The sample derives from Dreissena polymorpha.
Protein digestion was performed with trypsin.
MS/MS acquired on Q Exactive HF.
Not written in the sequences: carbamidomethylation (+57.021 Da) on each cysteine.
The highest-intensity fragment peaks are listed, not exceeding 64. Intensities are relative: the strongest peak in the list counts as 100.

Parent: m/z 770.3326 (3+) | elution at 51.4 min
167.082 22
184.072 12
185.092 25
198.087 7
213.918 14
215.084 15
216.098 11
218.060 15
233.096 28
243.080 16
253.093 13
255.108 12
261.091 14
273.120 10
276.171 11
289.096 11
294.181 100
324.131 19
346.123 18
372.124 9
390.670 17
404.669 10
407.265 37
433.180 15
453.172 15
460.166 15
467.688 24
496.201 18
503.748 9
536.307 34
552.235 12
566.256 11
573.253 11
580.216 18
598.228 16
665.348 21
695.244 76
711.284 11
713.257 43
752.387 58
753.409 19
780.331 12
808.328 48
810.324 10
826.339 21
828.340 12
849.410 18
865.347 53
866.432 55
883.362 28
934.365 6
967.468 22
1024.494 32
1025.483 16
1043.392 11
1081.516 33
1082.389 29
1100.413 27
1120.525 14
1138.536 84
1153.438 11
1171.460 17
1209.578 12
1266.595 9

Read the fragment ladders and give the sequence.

For the precursor at m/z 770.3326 in charge state 3+, the neutral mass is 2307.976 Da.

y series, read from the C-terminus, starting from water plus a proton (19.018):
y2 294.181: +275.163 = a mass that would fit F + K
y3 407.265: +113.084 = L/I
y4 536.307: +129.042 = E
y5 665.348: +129.041 = E
y6 752.387: +87.039 = S
y7 866.432: +114.045 = N
y8 967.468: +101.036 = T
y9 1024.494: +57.026 = G
y10 1081.516: +57.022 = G
y11 1138.536: +57.020 = G
y12 1209.578: +71.042 = A
y13 1266.595: +57.017 = G
From the last y ion to the intact peptide (MH+): 1042.39 = residues not identified by this step

b ladder (N-terminus first), start = proton (1.007):
b2 261.091: +260.084 = a mass that would fit E + M
b? 598.228: +337.137 = residues not identified by this step
b? 713.257: +115.029 = D
b? 826.339: +113.082 = L/I
b? 883.362: +57.023 = G
b? 1043.392: +160.030 = C(+57.02)
b? 1100.413: +57.021 = G
b? 1171.460: +71.047 = A

Result: (260.084 Da)(337.137 Da)DLGCGAGGGTNSEEL(275.163 Da), incomplete where a mass is shown. L = Leu or Ile.

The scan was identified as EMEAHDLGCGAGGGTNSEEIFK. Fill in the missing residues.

260.084 Da is EM, whose residues add up to 260.083.
337.137 Da is EAH, whose residues add up to 337.139.
275.163 Da is FK, whose residues add up to 275.163.
The peptide's calculated mass is 2307.974 Da.

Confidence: 99%
Ions assigned: 294.181 is y2+; 1138.536 is y11+; 695.244 is b6-H2O+; 752.387 is y6+; 866.432 is y7+; 865.347 is b8-H2O+; 808.328 is b7-H2O+; 713.257 is b6+; 407.265 is y3+; 536.307 is y4+; 1081.516 is y10+; 1024.494 is y9+; 233.096 is a2+; 883.362 is b8+; 1100.413 is b10+; 967.468 is y8+; 826.339 is b7+; 665.348 is y5+; 324.131 is int. AHD; 580.216 is b5-H2O+; 346.123 is int. SEE; 1171.460 is b11+; 243.080 is b2-H2O+; 598.228 is b5+; 460.166 is int. NSEE; 433.180 is b8-H2O++; 453.172 is int. EAHD; 218.060 is int. GC; 261.091 is b2+; 1120.525 is y11-H2O+; 253.093 is int. HD; 255.108 is int. GTN-H2O; 1209.578 is y12+; 216.098 is int. TN; 1153.438 is b11-H2O+; 1043.392 is b9+; 276.171 is y2-H2O+; 289.096 is int. CGA; 273.120 is int. GTN; 404.669 is b7-H2O++; 372.124 is b3-H2O+; 1266.595 is y13+; 503.748 is y9-H2O++; 198.087 is int. TN-H2O